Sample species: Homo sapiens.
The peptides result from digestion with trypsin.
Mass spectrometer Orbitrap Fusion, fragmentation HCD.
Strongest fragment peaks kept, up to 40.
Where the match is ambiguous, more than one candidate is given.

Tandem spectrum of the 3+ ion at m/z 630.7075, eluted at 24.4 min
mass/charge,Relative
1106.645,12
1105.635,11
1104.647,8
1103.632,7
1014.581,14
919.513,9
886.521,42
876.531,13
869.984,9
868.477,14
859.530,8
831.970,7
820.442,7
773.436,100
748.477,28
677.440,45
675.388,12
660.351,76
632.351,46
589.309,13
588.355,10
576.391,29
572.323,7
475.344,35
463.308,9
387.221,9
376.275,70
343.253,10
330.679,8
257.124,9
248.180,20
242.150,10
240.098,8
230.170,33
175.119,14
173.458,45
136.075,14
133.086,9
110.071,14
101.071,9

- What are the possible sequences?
  [+229.1629]-SNSAALIQQATTVK[+229.1629] (secure, 99%)

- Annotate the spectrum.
  773.44 [b6] | 660.35 [b5] | 376.28 [y1] | 677.44 [y4] | 886.52 [b7] | 475.34 [y2] | 230.17 [tag ion] | 576.39 [y3] | 748.48 [y5] | 1014.58 [b8] | 876.53 [y6] | 589.31 [b4] | 242.15 [int(IQ)] | 257.12 [int(QQ)] | 101.07 [Q immonium]

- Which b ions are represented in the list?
  b4, b5, b6, b7 and b8.

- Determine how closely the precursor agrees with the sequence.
  The deviation from the calculated m/z of 630.7069 is +1.0 ppm.

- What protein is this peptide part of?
  Large ribosomal subunit protein uL6 (RPL9, P32969), residues 155 to 168.

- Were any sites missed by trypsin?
  It has none.